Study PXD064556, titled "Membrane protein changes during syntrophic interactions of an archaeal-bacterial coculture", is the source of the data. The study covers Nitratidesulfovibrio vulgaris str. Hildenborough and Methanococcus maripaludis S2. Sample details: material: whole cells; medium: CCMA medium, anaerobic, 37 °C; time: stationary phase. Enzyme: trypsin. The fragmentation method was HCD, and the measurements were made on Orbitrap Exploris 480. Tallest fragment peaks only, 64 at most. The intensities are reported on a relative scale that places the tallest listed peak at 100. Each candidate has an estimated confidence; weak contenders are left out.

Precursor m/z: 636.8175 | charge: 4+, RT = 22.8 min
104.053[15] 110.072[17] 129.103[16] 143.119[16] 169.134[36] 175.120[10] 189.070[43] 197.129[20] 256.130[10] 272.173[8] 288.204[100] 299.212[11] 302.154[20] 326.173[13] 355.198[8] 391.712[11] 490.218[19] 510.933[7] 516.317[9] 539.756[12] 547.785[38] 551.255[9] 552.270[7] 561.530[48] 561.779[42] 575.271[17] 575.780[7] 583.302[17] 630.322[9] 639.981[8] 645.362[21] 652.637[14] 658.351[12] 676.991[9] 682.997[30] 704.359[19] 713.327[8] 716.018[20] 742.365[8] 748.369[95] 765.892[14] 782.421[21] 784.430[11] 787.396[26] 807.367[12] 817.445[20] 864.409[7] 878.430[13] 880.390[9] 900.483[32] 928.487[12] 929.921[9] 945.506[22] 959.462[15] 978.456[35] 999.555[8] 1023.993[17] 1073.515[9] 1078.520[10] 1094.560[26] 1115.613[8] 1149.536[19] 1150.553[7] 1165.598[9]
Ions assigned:
ion	m/z
y1	175.120
y2	288.204
y4	516.317
y5	645.362
y6	782.421
y6++	391.712
y9	1094.560
y9++	547.785
y10	1165.598
y10++	583.302
y13++	765.892
y13+++	510.933
y16++	959.462
y16+++	639.981
y17++	1023.993
y17+++	682.997
y18++	1073.515
y18+++	716.018
y19+++	748.369
y19++++	561.530
b2	189.070
b3	302.154
b18+++	676.991
int. PV-CO	169.134
int. PV	197.129
int. APS	256.130
int. PVE	326.173
int. VAPS	355.198
int. PVEYSH	713.327
imm(M)	104.053
imm(H)	110.072
y19++++ isotope	561.779
Top candidate: MGIPVEYSHHEVAPSQHEIDLR [near certain, 99%]
Molecular formula: C111H170N32O35S; Bonds covered: 13 of 21; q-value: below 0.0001; Organism: Nitratidesulfovibrio vulgaris; Stretches of unproven order: M1-G2, Y7-H9, H10-V12, P14-Q16, I19-D20
Likely interfering peptide: ATTVLEDATVPR, 2+, precursor 636.84. Ions: y2 272.173, y6 658.351, y7 787.396, y8 900.483, y9 999.555